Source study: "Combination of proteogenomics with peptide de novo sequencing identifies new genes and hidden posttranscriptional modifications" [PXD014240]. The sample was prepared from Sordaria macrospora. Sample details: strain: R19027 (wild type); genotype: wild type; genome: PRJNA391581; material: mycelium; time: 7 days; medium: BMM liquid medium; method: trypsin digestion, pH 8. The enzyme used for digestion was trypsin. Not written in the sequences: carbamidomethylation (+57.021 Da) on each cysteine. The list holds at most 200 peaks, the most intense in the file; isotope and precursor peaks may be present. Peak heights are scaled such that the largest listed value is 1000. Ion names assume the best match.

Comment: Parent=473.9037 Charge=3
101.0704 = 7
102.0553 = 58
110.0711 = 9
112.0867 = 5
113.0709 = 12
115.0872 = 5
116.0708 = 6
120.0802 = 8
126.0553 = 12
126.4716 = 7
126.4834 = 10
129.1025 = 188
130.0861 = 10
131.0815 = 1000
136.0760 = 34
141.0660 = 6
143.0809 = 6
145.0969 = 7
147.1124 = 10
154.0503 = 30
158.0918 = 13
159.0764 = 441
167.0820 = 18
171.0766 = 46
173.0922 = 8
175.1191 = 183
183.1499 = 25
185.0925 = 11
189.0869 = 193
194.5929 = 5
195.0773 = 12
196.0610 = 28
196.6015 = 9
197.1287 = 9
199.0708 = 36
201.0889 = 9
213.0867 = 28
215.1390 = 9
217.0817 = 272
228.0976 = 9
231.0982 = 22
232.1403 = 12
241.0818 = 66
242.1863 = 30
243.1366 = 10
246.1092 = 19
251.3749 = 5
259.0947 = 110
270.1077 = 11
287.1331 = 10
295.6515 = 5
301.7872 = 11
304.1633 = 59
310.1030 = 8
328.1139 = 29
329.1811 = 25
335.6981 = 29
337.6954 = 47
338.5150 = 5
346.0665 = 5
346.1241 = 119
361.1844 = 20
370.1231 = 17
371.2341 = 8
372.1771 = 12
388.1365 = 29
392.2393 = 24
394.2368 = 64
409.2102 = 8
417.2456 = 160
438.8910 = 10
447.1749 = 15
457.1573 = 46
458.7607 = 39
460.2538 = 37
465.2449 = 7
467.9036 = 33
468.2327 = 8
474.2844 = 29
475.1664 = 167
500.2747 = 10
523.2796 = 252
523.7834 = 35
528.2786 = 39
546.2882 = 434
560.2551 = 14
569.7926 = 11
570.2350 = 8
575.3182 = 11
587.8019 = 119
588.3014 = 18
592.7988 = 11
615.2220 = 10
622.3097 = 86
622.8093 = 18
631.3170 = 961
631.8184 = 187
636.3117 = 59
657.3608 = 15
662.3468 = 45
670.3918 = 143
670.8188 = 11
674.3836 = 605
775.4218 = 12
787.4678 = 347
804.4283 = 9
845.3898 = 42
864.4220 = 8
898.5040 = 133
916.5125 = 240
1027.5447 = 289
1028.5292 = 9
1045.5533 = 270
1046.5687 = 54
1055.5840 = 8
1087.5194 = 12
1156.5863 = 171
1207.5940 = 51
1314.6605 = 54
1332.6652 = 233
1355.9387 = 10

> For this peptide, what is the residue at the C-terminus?
Residue: arginine (R).

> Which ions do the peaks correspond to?
immonium E	102.0553
immonium R-NH3	112.0867
a2	131.0815
b2-H2O	141.0660
y1-NH3	158.0918
b2	159.0764
y1	175.1191
internal-SE-CO	189.0869
internal-SE-H2O	199.0708
internal-SE	217.0817
b3-H2O	228.0976
internal-EE-CO	231.0982
internal-EE-H2O	241.0818
internal-IK	242.1863
b3	246.1092
internal-EE	259.0947
y2-NH3	287.1331
y2	304.1633
internal-SEE-H2O	328.1139
y5-NH3++	329.1811
y5++	337.6954
internal-SEE	346.1241
internal-EEE-H2O	370.1231
internal-EEI	372.1771
internal-EEE	388.1365
y6++	394.2368
y3	417.2456
y7++	458.7607
prec-H2O+++	467.9036
internal-SEEE	475.1664
internal-EEIK	500.2747
y8++	523.2796
y8++ 13C	523.7834
y4-H2O	528.2786
y4	546.2882
y9++	587.8019
y9++ 13C	588.3014
b6-H2O	615.2220
y10-H2O++	622.3097
y10-H2O++ 13C	622.8093
y10++	631.3170
y10++ 13C	631.8184
y5-NH3	657.3608
y5	674.3836
y6	787.4678
y7-H2O	898.5040
y7	916.5125
y8-H2O	1027.5447
y8-NH3	1028.5292
y8	1045.5533
y9-H2O	1156.5863
y11-H2O	1314.6605
y11	1332.6652

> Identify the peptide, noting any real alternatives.
SASEEEIKEIER (99%)

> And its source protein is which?
Uncharacterized protein (SMACR_01642, A0A8S9A276), residues 414 to 425.